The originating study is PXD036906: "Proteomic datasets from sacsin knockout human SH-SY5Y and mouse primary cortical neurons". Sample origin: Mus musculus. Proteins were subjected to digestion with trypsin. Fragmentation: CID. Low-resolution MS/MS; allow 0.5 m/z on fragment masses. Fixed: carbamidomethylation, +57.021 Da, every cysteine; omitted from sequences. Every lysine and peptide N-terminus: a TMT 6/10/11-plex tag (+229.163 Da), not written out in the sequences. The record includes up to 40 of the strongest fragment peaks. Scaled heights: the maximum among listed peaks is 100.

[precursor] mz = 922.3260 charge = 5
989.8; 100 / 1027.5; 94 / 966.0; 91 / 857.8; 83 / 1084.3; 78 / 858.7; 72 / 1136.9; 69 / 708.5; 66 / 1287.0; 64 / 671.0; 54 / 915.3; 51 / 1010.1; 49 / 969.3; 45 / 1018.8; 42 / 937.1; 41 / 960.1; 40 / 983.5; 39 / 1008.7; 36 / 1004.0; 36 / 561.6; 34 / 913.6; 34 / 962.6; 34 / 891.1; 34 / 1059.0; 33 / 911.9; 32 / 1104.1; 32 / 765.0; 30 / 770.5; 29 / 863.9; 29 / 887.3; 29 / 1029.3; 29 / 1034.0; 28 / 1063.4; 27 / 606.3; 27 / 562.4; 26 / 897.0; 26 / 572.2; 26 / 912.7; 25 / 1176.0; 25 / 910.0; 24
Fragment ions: 572.2: b(3), 606.3: b(10)++, 937.1: y(24)+++, 962.6: y(7), 966.0: y(25)+++, 969.3: b(17)++, 989.8: y(26)+++, 1018.8: b(18)++, 1027.5: y(27)+++, 1063.4: y(8), 1084.3: y(29)+++, 1136.9: b(31)+++, 1176.0: y(32)+++, 1287.0: y(22)++
Suggested sequence: QVDVPTLTGAFGILASHVPTLQVLRPGLVVVHTED[Dehydrated]GTTTK
Assignment confidence: 0.10
Other candidates: QVDVPTLTGAFGILASHVPTLQVLRPGLVVVHTEDGT[Dehydrated]TTK - 0.05; QVDVPTLTGAFGILASHVPTLQVLRPGLVVVHTEDGTTT[Dehydrated]K - 0.05; QVDVPTLTGAFGILASHVPTLQVLRPGLVVVHTEDGTT[Dehydrated]TK - 0.05; something else - 0.75
Neutral mass: 4606.594 Da